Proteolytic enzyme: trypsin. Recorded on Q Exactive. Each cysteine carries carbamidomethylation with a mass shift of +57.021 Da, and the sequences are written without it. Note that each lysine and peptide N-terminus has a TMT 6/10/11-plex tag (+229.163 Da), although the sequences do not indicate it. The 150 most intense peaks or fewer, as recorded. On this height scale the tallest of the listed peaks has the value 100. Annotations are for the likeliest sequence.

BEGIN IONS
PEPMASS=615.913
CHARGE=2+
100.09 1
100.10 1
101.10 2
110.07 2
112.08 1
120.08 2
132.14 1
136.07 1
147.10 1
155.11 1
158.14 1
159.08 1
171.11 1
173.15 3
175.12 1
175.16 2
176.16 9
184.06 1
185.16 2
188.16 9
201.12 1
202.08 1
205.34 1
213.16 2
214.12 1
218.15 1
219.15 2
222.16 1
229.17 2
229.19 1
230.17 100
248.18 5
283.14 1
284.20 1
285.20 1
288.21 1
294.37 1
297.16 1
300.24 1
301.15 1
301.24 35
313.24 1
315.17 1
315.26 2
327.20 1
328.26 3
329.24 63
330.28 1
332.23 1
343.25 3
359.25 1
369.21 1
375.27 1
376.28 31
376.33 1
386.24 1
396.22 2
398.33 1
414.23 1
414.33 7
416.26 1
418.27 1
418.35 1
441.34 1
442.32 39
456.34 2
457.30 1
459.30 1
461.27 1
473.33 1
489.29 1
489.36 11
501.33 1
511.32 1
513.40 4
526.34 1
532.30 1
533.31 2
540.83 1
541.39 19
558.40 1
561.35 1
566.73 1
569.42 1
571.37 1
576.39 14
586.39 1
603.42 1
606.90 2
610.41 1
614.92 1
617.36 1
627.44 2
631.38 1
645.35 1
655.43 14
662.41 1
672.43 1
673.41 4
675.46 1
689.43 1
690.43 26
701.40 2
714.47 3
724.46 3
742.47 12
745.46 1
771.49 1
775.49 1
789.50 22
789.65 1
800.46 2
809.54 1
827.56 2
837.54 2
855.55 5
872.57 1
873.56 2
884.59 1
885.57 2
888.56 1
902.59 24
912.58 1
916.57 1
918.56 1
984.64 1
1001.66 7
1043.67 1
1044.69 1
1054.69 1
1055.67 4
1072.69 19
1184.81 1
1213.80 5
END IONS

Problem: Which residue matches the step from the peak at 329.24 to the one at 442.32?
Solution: The spacing comes out at 113.08. That corresponds to leucine or isoleucine (L/I), residue mass 113.08.

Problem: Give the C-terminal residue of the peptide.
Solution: Lysine, written K.

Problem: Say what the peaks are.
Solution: 376.28 = y1; 489.36 = y2; 576.39 = y3; 690.43 = y4; 789.50 = y5; 902.59 = y6; 329.24 = b1; 442.32 = b2; 541.39 = b3; 655.43 = b4; 742.47 = b5; 855.55 = b6; 359.25 = y1-NH3; 673.41 = y4-NH3; 771.49 = y5-H2O; 885.57 = y6-NH3; 724.46 = b5-H2O; 837.54 = b6-H2O; 301.24 = a1; 414.33 = a2; 513.40 = a3; 627.44 = a4; 714.47 = a5; 827.56 = a6; 606.90 = precursor-H2O^2; 185.16 = int IV-CO; 201.12 = int SL; 202.08 = int NS; 213.16 = int IV; 214.12 = int VN; 283.14 = int VNS-H2O; 297.16 = int NSL-H2O; 301.15 = int VNS; 315.17 = int NSL; 327.20 = int IVN; 414.23 = int IVNS; 230.17 = cleaved tag

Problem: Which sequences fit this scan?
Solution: VIVNSLK
Reliability: 99%